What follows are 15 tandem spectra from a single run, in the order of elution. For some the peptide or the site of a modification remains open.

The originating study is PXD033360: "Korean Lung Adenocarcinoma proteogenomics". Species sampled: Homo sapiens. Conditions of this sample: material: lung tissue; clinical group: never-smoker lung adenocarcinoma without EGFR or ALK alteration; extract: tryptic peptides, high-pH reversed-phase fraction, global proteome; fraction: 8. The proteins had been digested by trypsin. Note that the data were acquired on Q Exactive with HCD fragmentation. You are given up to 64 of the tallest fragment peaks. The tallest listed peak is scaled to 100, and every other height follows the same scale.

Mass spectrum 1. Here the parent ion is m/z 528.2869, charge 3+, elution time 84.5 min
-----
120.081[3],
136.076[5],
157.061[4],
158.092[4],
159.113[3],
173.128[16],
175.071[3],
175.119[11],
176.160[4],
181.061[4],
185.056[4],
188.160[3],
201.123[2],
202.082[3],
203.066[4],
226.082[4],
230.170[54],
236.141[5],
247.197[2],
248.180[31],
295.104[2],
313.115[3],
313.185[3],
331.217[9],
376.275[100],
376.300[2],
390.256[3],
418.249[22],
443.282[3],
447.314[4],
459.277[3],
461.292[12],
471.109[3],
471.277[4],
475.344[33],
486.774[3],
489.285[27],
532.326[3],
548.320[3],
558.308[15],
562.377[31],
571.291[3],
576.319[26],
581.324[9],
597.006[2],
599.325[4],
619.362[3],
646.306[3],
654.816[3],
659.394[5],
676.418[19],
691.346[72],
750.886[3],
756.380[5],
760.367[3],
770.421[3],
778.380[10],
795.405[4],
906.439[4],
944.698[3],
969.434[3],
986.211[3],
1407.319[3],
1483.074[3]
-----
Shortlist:
  (tmt)-TSASDSQNSVK(tmt) selected as M+1, 0.99
Intensity explained: 71%
Bond coverage: 10 of 10
Residues the ladder does not order: none
Assignments:
internal-SD-CO	175.071
internal-SD-H2O	185.056
internal-NS	202.082
internal-SD	203.066
whole tag	230.170
b1	331.217
y1	376.275
a2	390.256
b2	418.249
a3	461.292
b3-H2O	471.277
y2	475.344
b3	489.285
a4	548.320
b4-H2O	558.308
y3	562.377
b4	576.319
y4-NH3	659.394
y4	676.418
b5	691.346
b6-H2O	760.367
b6	778.380
b7	906.439

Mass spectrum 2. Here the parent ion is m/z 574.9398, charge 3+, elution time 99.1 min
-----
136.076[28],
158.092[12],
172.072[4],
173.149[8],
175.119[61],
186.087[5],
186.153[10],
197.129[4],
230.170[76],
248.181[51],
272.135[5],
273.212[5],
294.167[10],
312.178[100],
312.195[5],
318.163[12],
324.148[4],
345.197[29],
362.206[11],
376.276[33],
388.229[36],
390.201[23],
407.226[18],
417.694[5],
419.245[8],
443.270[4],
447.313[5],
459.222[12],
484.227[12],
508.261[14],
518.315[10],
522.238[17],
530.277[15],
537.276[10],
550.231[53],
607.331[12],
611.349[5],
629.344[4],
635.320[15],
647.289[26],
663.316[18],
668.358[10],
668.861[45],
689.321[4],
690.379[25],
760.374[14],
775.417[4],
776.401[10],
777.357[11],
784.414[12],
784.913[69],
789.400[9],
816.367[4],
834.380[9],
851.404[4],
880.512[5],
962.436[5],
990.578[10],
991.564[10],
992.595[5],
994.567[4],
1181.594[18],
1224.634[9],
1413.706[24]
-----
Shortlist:
  (tmt)-C(cam)C(cam)INGQIYGDHR selected as M+1, 0.99
Intensity explained: 46%
Bond coverage: 10 of 11
Residues the ladder does not order: G9-D10
Assignments:
imm(Y)	136.076
y1-NH3	158.092
y1	175.119
whole tag	230.170
y2-H2O	294.167
y2	312.178
y5 2+	324.148
a1	362.206
b1	390.201
y4	484.227
a2	522.238
b2	550.231
a3	635.320
y5	647.289
b3	663.316
y6	760.374
b4	777.357
b5-H2O	816.367
b5	834.380
b6	962.436

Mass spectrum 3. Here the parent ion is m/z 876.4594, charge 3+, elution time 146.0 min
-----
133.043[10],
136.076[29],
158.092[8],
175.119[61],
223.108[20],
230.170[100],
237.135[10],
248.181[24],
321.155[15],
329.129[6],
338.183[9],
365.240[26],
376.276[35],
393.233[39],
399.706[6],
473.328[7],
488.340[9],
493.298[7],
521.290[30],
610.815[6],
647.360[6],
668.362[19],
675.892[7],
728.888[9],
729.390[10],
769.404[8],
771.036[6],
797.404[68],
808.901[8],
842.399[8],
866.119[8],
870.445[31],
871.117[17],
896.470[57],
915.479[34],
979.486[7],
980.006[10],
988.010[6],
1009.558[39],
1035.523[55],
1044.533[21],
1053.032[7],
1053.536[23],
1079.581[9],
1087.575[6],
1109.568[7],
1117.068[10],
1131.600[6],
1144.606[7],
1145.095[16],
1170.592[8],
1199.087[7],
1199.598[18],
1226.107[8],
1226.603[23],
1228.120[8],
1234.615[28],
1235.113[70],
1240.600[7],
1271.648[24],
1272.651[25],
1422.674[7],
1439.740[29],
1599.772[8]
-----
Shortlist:
  (tmt)-YQFEVLC(cam)PAPRPGAASNLSYR selected as M+2, 0.90
Intensity explained: 63%
Bond coverage: 11 of 20
Residues the ladder does not order: P8-R11, P12-N17, L18-S19
Assignments:
imm(C(cam))	133.043
imm(Y)	136.076
y1-NH3	158.092
y1	175.119
whole tag	230.170
y2-NH3	321.155
internal-C(cam)PA	329.129
y2	338.183
a1	365.240
b1	393.233
a2	493.298
b2	521.290
b3	668.362
y14 2+	728.888
y14 2+ isotope	729.390
a4	769.404
b4	797.404
y15 2+	808.901
b5	896.470
b6	1009.558
y10	1035.523
b17 2+	1044.533
y19 2+	1053.032
y19 2+ isotope	1053.536
y20 2+	1117.068
b20 2+	1226.107
b20 2+ isotope	1226.603
y12-NH3	1271.648
y12-NH3 isotope	1272.651
y14-NH3	1439.740
y15-NH3	1599.772

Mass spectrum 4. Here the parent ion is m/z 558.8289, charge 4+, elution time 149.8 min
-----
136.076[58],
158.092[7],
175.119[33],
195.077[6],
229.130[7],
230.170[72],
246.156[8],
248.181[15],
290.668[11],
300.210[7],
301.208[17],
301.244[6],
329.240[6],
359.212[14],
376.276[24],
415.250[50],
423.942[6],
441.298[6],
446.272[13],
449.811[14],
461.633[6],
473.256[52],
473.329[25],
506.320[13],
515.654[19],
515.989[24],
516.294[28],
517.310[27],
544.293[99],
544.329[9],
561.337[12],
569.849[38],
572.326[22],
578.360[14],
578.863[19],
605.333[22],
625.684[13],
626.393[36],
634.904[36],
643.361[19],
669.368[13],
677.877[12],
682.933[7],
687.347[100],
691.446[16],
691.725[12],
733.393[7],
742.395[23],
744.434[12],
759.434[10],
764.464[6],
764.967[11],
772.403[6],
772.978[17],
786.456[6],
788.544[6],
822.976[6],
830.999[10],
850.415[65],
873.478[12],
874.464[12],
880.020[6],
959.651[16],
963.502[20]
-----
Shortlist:
  (tmt)-ENVDYIIQELRRPK(tmt) selected as M+1, 0.99
Intensity explained: 57%
Bond coverage: 10 of 13
Residues the ladder does not order: Q8-E9, L10-R12
Assignments:
imm(Y)	136.076
whole tag	230.170
y5 3+	300.210
b1	359.212
y1	376.276
y5-NH3 2+	441.298
y5 2+	449.811
b2	473.256
y2	473.329
y10 3+	515.654
y10 3+ isotope	515.989
a3	544.329
y7-NH3 2+	569.849
b3	572.326
y7 2+	578.360
y7 2+ isotope	578.863
y8-NH3 2+	626.393
y8 2+	634.904
y9-NH3 2+	682.933
b4	687.347
y9 2+	691.446
prec 3+	744.434
y10-NH3 2+	764.464
y10-NH3 2+ isotope	764.967
y10 2+	772.978
b5	850.415
y12 2+	880.020
b6	963.502

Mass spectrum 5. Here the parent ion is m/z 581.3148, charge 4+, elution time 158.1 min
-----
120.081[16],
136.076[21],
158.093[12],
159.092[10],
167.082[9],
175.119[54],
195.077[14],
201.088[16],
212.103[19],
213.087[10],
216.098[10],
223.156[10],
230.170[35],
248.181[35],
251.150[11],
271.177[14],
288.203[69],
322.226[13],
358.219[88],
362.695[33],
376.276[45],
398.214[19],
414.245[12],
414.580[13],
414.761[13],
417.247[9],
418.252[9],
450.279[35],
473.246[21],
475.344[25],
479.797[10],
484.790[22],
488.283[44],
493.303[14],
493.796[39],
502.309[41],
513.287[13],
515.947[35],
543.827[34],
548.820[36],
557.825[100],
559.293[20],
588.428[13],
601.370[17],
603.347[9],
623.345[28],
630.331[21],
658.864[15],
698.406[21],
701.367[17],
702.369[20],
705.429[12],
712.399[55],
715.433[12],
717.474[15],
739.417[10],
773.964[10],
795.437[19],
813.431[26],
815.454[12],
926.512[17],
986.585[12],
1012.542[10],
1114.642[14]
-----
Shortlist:
  (tmt)-RLTDLASQMAEM(ox)QLAELR selected as M+1, 0.90
Intensity explained: 52%
Bond coverage: 12 of 17
Residues the ladder does not order: R1-D4, E11-Q13
Assignments:
y1-NH3	158.093
y1	175.119
internal-AE	201.088
internal-SQ	216.098
whole tag	230.170
y2-NH3	271.177
y2	288.203
b4 2+	358.219
b5 2+	414.761
y3	417.247
b6 2+	450.279
b7-H2O 2+	484.790
y4	488.283
b7 2+	493.796
b8-H2O 2+	548.820
b8 2+	557.825
y5	601.370
b9 2+	623.345
b10 2+	658.864
b4-NH3	698.406
y6-NH3	712.399
b4	715.433
b7	986.585
y9-CH4SO	1012.542
b8	1114.642

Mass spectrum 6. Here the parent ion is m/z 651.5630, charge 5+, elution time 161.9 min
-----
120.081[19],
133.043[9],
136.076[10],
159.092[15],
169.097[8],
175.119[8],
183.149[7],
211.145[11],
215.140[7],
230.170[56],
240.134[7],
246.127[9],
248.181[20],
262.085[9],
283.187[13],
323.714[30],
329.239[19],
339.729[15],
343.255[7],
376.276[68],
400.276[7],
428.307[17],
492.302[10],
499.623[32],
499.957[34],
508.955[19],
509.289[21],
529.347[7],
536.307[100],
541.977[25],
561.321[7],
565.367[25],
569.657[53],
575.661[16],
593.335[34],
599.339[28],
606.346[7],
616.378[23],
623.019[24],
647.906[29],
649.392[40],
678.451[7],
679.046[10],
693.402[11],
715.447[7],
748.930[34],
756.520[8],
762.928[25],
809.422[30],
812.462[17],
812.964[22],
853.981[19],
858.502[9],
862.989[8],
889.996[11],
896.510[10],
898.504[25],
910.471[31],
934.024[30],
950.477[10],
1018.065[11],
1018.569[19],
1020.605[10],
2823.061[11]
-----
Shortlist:
  (tmt)-VVHLLNDQHM(ox)GVVTAAVSLITC(cam)LC(cam)K(tmt) selected as M+1, 0.90
Intensity explained: 34%
Bond coverage: 10 of 24
Residues the ladder does not order: L5-D7, Q8-I20
Assignments:
imm(C(cam))	133.043
whole tag	230.170
b3 2+	283.187
b1	329.239
b4 2+	339.729
y1	376.276
b2	428.307
y2	536.307
b3	565.367
y3	649.392
b4	678.451
y4	809.422
y5	910.471
b7	1020.605

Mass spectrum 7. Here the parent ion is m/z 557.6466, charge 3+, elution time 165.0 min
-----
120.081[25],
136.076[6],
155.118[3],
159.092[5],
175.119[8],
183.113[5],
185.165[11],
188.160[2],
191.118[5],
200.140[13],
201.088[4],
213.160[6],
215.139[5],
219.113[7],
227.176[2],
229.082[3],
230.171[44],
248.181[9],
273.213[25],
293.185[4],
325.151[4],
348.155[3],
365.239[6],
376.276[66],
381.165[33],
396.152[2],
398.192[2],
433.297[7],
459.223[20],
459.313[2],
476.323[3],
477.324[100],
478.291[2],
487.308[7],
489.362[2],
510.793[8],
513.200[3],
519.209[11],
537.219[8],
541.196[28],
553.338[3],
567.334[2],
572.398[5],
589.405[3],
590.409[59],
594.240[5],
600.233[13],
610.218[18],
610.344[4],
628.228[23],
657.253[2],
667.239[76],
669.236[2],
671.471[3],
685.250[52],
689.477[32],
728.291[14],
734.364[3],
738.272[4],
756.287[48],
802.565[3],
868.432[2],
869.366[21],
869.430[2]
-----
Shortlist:
  (tmt)-C(triox)C(cam)SGAIIVLTK(tmt), 0.90
Intensity explained: 74%
Bond coverage: 10 of 10
Residues the ladder does not order: none
Assignments:
internal-IV-CO	185.165
internal-IV	213.160
internal-LT	215.139
internal-II	227.176
whole tag	230.171
y1	376.276
b1	381.165
y2-H2O	459.313
y2	477.324
a2	513.200
b2	541.196
y3-H2O	572.398
y3	590.409
a3	600.233
b3-H2O	610.218
b3	628.228
a4	657.253
b4-H2O	667.239
y4-H2O	671.471
b4	685.250
y4	689.477
a5	728.291
b5-H2O	738.272
b5	756.287
y5	802.565
b6	869.366

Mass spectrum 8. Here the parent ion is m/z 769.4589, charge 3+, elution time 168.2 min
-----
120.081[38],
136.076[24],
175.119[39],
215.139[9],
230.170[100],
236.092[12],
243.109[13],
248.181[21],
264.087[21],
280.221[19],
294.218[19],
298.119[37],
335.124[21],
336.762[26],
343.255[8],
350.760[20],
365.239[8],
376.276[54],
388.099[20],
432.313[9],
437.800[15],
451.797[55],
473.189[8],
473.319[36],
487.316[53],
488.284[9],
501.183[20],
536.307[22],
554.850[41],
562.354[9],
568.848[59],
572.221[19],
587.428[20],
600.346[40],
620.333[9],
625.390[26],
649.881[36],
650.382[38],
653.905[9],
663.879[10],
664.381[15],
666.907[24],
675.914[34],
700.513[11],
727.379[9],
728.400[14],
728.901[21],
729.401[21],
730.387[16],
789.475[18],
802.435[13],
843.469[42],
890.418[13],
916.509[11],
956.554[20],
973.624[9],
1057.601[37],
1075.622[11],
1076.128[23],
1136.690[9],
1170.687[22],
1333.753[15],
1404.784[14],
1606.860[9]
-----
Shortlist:
  (tmt)-K(tmt)LW(ox)AYLTINQLLAER, 0.90
Intensity explained: 46%
Bond coverage: 11 of 14
Residues the ladder does not order: Q10-L11, L12-E14
Assignments:
imm(Y)	136.076
y1	175.119
whole tag	230.170
b1 2+	294.218
b2 2+	350.760
b3 2+	451.797
b4 2+	487.316
y4	488.284
b5 2+	568.848
b1	587.428
b6 2+	625.390
b7-H2O 2+	666.907
b7 2+	675.914
b2	700.513
b9 2+	789.475
y7	843.469
y8	956.554
b4	973.624
y9	1057.601
b5	1136.690
y10	1170.687
y11	1333.753
y12	1404.784
y13	1606.860

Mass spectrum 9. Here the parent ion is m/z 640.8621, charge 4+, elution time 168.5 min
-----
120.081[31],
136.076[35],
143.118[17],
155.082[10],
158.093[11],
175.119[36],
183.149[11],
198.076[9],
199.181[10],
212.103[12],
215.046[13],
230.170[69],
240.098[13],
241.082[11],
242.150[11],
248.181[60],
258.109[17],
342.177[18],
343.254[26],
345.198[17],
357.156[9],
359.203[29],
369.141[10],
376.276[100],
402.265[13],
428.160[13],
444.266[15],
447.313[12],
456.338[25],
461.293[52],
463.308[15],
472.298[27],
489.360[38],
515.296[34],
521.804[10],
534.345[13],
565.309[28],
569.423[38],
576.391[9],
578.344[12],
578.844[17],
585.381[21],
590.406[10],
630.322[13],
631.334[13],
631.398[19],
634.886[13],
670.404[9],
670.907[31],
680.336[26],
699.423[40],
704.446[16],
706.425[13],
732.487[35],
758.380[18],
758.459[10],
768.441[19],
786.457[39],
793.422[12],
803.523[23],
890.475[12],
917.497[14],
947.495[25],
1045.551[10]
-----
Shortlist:
  (tmt)-LELNSMQEQLIQAQNTLK(tmt) selected as M+1, 0.98
Intensity explained: 31%
Bond coverage: 11 of 17
Residues the ladder does not order: E8-Q14
Assignments:
whole tag	230.170
b1	343.254
y1	376.276
b2	472.298
y2	489.360
b3	585.381
y3	590.406
b4	699.423
y4	704.446
a5	758.459
b5-H2O	768.441
b5	786.457
b6	917.497
b7	1045.551

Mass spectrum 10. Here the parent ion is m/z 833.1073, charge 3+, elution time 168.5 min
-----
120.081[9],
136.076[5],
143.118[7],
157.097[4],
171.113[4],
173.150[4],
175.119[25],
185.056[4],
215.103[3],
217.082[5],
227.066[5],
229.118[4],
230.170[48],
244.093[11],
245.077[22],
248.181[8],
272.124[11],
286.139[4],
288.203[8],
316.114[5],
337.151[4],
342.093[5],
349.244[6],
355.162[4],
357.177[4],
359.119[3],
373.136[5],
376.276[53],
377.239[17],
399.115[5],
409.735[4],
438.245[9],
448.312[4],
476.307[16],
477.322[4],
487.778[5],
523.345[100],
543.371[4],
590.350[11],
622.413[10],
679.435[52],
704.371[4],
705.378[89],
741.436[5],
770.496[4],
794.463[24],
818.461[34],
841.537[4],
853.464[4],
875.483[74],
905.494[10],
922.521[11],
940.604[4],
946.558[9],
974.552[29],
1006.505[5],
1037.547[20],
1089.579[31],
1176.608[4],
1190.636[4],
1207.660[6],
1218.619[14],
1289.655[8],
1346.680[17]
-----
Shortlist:
  (tmt)-FVNDLGVDEAGIDQDGVFK(tmt) selected as M+1, 0.99
Intensity explained: 86%
Bond coverage: 18 of 18
Residues the ladder does not order: none
Assignments:
imm(F)	120.081
internal-LG-CO	143.118
internal-GV	157.097
internal-LG	171.113
internal-VD	215.103
internal-DE-CO	217.082
internal-DE-H2O	227.066
internal-DL	229.118
whole tag	230.170
internal-DQ	244.093
internal-DE	245.077
internal-GVD	272.124
internal-DLG	286.139
internal-DEA	316.114
a1	349.244
internal-IDQ	357.177
internal-DQD	359.119
internal-DEAG	373.136
y1	376.276
b1	377.239
a2	448.312
b2	476.307
y2	523.345
b3	590.350
y3	622.413
y4	679.435
y11 2+	704.371
b4	705.378
y5	794.463
b5	818.461
b6	875.483
y6-NH3	905.494
y6	922.521
a7	946.558
b7	974.552
y7	1037.547
b8	1089.579
y9-NH3	1190.636
y9	1207.660
b9	1218.619
b10	1289.655
b11	1346.680

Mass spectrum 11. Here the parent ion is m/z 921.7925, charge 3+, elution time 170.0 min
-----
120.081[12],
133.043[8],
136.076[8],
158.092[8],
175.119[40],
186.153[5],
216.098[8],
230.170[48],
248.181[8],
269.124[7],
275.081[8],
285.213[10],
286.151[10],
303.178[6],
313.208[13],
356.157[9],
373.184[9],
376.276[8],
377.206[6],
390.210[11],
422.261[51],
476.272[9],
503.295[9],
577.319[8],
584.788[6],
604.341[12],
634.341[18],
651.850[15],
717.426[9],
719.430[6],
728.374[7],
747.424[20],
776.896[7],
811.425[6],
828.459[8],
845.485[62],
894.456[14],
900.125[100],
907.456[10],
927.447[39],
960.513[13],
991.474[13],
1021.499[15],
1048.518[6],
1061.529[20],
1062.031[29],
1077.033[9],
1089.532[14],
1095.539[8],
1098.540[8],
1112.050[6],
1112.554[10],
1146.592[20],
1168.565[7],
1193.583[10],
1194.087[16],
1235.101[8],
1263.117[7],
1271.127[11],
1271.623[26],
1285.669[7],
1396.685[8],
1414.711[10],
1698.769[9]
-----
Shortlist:
  (tmt)-M(ox)YTGLC(cam)NFVERWDQLTLSQR selected as M+1, 0.99
Intensity explained: 66%
Bond coverage: 14 of 19
Residues the ladder does not order: G4-L5, C6-E10
Assignments:
imm(F)	120.081
imm(C(cam))	133.043
imm(Y)	136.076
y1-NH3	158.092
y1	175.119
whole tag	230.170
y2-NH3	286.151
y2	303.178
y3-NH3	373.184
b1	377.206
y3	390.210
b2-CH4SO	476.272
y4	503.295
b3-CH4SO	577.319
y5	604.341
b4-CH4SO	634.341
y10 2+	651.850
y6	717.426
b5-CH4SO	747.424
b5	811.425
y7-NH3	828.459
y7	845.485
prec-CH4SO 3+	900.125
b6-CH4SO	907.456
y8	960.513
b7-CH4SO	1021.499
y17 2+	1061.529
y17 2+ isotope	1062.031
y18 2+	1112.050
y18 2+ isotope	1112.554
y9	1146.592
b8-CH4SO	1168.565
y19 2+	1193.583
y19 2+ isotope	1194.087
y10-NH3	1285.669
b10-CH4SO	1396.685
y11-NH3	1414.711

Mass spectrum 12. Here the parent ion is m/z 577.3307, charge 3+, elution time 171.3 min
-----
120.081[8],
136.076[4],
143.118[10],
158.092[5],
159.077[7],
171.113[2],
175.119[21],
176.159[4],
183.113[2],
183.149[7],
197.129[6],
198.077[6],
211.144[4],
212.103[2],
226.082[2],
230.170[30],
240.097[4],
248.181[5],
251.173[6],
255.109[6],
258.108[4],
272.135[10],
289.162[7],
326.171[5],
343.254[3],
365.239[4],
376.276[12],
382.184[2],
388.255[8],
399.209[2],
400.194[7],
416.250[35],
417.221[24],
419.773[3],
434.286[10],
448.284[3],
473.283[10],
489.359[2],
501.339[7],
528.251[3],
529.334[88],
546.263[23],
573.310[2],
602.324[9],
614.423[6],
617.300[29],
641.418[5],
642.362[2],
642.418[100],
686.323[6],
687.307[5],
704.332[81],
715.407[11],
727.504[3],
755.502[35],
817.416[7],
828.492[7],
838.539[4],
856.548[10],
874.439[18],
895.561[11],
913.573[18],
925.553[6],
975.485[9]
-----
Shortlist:
  (tmt)-WLLLTGISAQ(deam)QNR, 0.99
Intensity explained: 80%
Bond coverage: 12 of 12
Residues the ladder does not order: none
Assignments:
internal-GI-CO	143.118
y1-NH3	158.092
internal-TG	159.077
internal-GI	171.113
y1	175.119
whole tag	230.170
internal-Q(deam)Q	258.108
y2-NH3	272.135
y2	289.162
a1	388.255
y3-H2O	399.209
y3-NH3	400.194
b1	416.250
y3	417.221
a2	501.339
y4-H2O	528.251
b2	529.334
y4	546.263
a3	614.423
y5	617.300
b3	642.418
y6-H2O	686.323
y6-NH3	687.307
y6	704.332
a4	727.504
b4	755.502
y7	817.416
b5-H2O	838.539
b5	856.548
y8	874.439
b6-H2O	895.561
b6	913.573
y9	975.485

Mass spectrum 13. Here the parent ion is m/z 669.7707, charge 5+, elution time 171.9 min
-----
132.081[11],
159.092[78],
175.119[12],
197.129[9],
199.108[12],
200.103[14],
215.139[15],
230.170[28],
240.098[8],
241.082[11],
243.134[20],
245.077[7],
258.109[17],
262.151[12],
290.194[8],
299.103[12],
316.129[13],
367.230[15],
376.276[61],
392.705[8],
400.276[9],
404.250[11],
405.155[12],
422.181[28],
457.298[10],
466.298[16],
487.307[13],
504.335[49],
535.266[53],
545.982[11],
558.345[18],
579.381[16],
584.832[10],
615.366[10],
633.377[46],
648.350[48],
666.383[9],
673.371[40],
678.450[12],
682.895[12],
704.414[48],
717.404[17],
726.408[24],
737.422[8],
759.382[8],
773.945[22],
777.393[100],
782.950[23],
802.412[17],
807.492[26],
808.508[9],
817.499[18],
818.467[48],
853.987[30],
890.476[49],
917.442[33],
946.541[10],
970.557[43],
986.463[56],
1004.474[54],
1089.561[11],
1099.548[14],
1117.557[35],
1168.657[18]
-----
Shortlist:
  (tmt)-HVLVEYPM(ox)TLSLAAAQELWELAEQK(tmt) selected as M+1, 0.70
  (tmt)-HVLVEYP(ox)MTLSLAAAQELWELAEQK(tmt) selected as M+1, 0.10
  (tmt)-HVLVEYPMTLSLAAAQELW(ox)ELAEQK(tmt) selected as M+1, 0.10
Assignments under the best match:
imm(W)	159.092
whole tag	230.170
b3 2+	290.194
b1	367.230
y1	376.276
b5 2+	404.250
b2	466.298
y2-NH3	487.307
y2	504.335
b3	579.381
y3-H2O	615.366
y3	633.377
b4	678.450
y4	704.414
b5	807.492
y5	817.499
y6	946.541
b6	970.557

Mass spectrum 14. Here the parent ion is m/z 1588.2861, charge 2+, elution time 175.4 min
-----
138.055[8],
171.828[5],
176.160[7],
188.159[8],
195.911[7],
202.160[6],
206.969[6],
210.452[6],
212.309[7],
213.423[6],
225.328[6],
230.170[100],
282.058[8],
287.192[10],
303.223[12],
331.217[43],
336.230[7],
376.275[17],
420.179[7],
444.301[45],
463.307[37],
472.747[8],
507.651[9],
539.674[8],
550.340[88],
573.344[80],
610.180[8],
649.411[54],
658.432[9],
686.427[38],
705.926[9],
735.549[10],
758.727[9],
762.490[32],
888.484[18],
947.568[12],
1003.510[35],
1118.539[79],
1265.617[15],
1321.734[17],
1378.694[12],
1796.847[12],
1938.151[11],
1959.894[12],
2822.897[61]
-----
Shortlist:
  (tmt)-TIELSDDDFLGEC(cam)EC(cam)TLGQIVSSK(tmt) selected as M+1, 0.99
Intensity explained: 74%
Bond coverage: 16 of 23
Residues the ladder does not order: S5-D6, G11-E14, C15-L17, G18-Q19
Assignments:
whole tag	230.170
a1	303.223
b1	331.217
y1	376.275
b2	444.301
y2	463.307
y3	550.340
b3	573.344
y4	649.411
a4	658.432
b4	686.427
y5	762.490
b6	888.484
y7	947.568
b7	1003.510
b8	1118.539
b9	1265.617
y10	1321.734
b10	1378.694

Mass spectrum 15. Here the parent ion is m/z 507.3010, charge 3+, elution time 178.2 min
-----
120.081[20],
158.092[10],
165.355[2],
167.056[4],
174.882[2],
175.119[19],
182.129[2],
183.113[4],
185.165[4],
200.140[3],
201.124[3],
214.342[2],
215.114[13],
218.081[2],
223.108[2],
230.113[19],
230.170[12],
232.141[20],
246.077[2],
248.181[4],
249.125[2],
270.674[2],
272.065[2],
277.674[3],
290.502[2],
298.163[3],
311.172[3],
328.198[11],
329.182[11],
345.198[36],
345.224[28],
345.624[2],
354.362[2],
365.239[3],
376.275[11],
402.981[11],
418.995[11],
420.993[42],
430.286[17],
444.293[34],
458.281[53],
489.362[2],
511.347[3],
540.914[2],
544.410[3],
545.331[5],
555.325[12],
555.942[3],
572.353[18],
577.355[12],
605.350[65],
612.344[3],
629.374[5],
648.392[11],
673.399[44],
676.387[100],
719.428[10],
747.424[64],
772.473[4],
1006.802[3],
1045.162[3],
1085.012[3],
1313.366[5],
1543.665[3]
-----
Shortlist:
  (tmt)-DIFAAVTQVLGR selected as M+1, 0.99
Intensity explained: 79%
Bond coverage: 11 of 11
Residues the ladder does not order: none
Assignments:
imm(F)	120.081
y1-NH3	158.092
y1	175.119
internal-VT-H2O	183.113
internal-VT	201.124
y2-NH3	215.114
internal-TQ	230.113
whole tag	230.170
y2	232.141
internal-VTQ-H2O	311.172
y3-NH3	328.198
internal-VTQ	329.182
b1	345.198
y3	345.224
a2	430.286
y4	444.293
b2	458.281
y5-NH3	555.325
y5	572.353
a3	577.355
b3	605.350
a4	648.392
y6	673.399
b4	676.387
a5	719.428
b5	747.424
y7	772.473